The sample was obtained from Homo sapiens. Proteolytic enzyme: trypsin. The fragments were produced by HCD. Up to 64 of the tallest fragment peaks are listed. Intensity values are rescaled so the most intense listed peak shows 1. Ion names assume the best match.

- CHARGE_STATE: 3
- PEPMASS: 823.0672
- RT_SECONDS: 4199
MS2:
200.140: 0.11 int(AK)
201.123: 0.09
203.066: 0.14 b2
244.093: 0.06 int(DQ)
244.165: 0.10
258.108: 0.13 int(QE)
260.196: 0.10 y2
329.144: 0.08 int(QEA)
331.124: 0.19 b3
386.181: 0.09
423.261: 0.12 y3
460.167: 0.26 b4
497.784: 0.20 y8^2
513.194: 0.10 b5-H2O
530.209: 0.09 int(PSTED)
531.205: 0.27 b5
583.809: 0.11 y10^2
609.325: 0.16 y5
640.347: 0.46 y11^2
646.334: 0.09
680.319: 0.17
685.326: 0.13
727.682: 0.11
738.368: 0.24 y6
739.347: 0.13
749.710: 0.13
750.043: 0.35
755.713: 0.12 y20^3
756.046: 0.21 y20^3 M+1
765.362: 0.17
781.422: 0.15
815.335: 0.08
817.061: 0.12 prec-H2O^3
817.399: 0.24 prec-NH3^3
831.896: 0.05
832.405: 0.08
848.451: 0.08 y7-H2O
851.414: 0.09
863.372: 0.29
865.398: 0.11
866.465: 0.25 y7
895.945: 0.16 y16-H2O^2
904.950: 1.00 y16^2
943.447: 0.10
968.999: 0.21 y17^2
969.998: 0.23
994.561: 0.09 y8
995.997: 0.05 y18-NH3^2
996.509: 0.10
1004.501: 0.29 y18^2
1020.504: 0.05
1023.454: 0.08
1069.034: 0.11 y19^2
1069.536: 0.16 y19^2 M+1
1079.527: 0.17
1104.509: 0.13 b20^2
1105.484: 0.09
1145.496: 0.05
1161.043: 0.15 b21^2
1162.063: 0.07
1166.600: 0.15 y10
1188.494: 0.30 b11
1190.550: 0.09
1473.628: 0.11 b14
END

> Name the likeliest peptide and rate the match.
SDQEAKPSTEDLGDKKEGEYIK
Conf.: firm